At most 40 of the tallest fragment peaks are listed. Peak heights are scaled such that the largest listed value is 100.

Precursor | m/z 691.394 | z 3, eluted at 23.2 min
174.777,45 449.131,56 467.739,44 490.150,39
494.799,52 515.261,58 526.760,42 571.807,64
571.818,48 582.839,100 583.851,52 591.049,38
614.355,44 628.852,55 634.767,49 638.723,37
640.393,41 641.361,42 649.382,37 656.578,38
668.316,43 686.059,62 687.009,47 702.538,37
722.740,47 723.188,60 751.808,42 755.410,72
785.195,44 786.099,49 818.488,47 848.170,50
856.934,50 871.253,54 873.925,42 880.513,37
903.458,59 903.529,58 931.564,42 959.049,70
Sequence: (+42.01)-SHQGKKSIPHITSDRLLI [low]
Observed mass: 2071.160 Da
Identified fragments: 571.807 [b10^2], 582.839 [y10^2], 903.529 [y16^2]

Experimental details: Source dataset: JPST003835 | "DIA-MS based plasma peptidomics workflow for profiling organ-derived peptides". Sampled organism(s): Mus musculus. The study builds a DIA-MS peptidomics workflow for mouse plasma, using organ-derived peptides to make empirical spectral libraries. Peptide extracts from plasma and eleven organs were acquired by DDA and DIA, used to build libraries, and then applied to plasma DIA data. Sample details: material: cerebellum; extract: endogenous peptide extract. No protease was used to prepare these peptides. Tandem mass spectra were obtained on timsTOF HT.